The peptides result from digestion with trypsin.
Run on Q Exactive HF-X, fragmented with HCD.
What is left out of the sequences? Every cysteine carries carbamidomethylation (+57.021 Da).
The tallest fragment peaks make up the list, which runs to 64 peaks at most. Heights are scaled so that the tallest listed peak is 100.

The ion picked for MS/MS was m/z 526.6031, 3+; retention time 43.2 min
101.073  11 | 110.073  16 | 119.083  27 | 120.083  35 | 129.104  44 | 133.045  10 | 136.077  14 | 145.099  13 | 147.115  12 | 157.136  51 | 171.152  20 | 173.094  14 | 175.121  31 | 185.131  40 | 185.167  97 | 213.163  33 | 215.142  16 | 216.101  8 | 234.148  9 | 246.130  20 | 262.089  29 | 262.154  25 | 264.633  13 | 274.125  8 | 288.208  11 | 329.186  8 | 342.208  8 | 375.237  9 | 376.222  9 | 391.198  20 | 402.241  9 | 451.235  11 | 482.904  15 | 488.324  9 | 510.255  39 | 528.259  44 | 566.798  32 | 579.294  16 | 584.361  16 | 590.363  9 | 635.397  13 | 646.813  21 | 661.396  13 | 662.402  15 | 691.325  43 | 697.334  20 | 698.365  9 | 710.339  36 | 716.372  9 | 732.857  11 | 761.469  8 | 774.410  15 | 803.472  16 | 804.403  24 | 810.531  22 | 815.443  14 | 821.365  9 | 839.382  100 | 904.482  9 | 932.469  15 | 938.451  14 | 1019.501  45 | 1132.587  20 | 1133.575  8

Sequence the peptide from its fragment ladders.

With m/z 526.6031 and charge 3+, the precursor has a neutral mass of 1576.787 Da.

y series | from C-terminus | start H2O + H+ (19.018):
y1 175.121: +156.103 = R
y2 262.154: +87.033 = S
y3 391.198: +129.044 = E
y4 528.259: +137.061 = H
y5 691.325: +163.066 = Y
y6 804.403: +113.078 = L/I
y7 932.469: +128.066 = Q
y8 1019.501: +87.032 = S
y9 1132.587: +113.086 = L/I
Delta (MH+ - last y): 445.21 = a gap (residues unknown)

Combined: (445.21 Da)LSQLYHESR. These steps give only the mass of each gap. Any L could be I.

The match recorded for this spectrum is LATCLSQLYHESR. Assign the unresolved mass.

LATC[Carbamidomethyl] weighs 445.200, for the gap of 445.21.
The whole peptide comes to 1576.767 Da, against 1576.787 measured.

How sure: confident, 99%
Fragment assignments: {"101.073": "immonium Q", "110.073": "immonium H", "133.045": "immonium C(cam)", "136.077": "immonium Y", "157.136": "a2", "175.121": "y1", "185.131": "b2", "262.154": "y2", "264.633": "y4^2+", "329.186": "internal LSQ", "391.198": "y3", "510.255": "y8^2+", "528.259": "y4", "566.798": "y9^2+", "646.813": "y10^2+", "691.325": "y5", "697.334": "y11^2+", "732.857": "y12^2+", "804.403": "y6", "932.469": "y7", "1019.501": "y8", "1132.587": "y9"}
Probably mixed in: LVEMQFER [z=2] - b2 213.163, b3 342.208, y3 451.235, y4 579.294, y5 710.339, y6 839.382, y7 938.451